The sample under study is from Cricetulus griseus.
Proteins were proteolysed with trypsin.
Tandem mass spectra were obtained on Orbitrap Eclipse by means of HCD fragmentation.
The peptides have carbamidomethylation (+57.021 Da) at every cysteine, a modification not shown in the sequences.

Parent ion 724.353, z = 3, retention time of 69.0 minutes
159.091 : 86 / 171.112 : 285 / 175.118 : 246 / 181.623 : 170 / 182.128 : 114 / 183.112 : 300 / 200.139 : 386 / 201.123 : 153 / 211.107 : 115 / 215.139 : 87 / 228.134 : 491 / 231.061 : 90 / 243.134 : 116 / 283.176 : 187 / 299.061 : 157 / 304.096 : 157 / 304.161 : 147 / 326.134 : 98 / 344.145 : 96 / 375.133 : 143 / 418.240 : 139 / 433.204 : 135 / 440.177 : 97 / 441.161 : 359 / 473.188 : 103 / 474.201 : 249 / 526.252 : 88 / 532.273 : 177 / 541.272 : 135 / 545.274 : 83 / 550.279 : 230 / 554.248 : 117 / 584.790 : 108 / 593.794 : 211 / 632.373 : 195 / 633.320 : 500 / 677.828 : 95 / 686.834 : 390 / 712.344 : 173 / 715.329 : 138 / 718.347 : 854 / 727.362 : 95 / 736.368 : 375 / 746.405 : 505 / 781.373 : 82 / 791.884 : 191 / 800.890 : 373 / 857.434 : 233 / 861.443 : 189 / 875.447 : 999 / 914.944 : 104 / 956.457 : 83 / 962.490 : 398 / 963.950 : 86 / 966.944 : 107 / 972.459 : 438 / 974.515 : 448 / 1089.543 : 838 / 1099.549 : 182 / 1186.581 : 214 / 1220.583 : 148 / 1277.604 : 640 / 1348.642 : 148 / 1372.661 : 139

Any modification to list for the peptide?
Nope.

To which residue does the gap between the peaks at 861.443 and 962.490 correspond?
Difference 101.047, in line with threonine (T) (residue mass 101.048).

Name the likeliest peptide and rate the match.
QVDDLEVWSHTNDTIGSVR
Certainty: high

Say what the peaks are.
imm(W) (159.091); int IG (171.112); y1 (175.118); a2 (200.139); b2-NH3 (211.107); int TI (215.139); b2 (228.134); int DD (231.061); int LE (243.134); b3-NH3 (326.134); int DDL (344.145); y4 (418.240); b4-H2O (440.177); b4-NH3 (441.161); int DDLE (473.188); y10-H2O++ (541.272); y10++ (550.279); b5-NH3 (554.248); y11-H2O++ (584.790); y11++ (593.794); y6 (632.373); y12-H2O++ (677.828); y12++ (686.834); p-H2O+++ (718.347); y13-H2O++ (727.362); y13++ (736.368); b7-H2O (781.373); y14-H2O++ (791.884); y14++ (800.890); y15++ (857.434); y8 (861.443); y16++ (914.944); y9 (962.490); y17-NH3++ (963.950); y17++ (972.459); y10 (1099.549); y11 (1186.581); y12 (1372.661)